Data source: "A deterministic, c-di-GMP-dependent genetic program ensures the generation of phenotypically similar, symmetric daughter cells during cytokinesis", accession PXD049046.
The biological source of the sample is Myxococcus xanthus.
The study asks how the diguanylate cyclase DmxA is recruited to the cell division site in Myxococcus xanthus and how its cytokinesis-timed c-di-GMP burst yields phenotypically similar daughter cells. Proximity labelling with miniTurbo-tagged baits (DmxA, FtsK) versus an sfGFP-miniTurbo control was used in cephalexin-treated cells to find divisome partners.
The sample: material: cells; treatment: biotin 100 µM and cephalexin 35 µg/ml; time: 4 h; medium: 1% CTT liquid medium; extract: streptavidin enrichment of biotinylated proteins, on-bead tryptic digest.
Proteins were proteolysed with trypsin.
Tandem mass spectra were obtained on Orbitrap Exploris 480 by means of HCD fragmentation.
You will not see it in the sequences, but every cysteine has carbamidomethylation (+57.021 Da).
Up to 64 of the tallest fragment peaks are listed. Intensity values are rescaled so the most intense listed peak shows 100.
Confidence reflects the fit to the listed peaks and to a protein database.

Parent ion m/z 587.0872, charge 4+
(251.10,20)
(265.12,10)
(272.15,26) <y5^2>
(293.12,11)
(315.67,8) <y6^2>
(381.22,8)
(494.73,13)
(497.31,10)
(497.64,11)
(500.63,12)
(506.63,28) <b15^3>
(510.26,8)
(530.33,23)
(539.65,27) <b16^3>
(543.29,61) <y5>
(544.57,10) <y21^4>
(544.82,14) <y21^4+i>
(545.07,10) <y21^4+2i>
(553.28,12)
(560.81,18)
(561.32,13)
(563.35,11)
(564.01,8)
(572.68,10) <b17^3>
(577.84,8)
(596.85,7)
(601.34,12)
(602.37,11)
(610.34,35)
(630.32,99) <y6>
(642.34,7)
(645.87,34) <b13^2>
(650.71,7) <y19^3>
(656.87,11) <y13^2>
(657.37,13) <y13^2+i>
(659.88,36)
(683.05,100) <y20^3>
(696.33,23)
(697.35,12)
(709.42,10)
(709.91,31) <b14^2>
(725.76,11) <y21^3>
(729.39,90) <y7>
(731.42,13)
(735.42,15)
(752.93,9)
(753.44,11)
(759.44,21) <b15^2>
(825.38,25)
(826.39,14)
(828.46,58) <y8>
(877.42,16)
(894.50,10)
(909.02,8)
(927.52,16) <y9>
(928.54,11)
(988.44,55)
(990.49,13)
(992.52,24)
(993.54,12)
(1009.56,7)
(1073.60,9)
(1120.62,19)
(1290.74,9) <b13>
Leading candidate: GLKPGLRPVDAGEKVVVSPVDGR, probability 90%
Elemental formula: C103H177N31O31; Calculated mass: 2344.3227 Da; Precursor error: -1.3 ppm; Intensity explained: 53%; Bonds covered: 10 of 22; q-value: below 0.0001; From protein: Phosphatidylserine decarboxylase proenzyme (psd, Q1D614); Location: 70-92; Protein's organism: Myxococcus xanthus; Precursor neutral mass: 2344.320 Da; Order taken from the database: G1-L2, G5-D10, A11-E13, P19-R23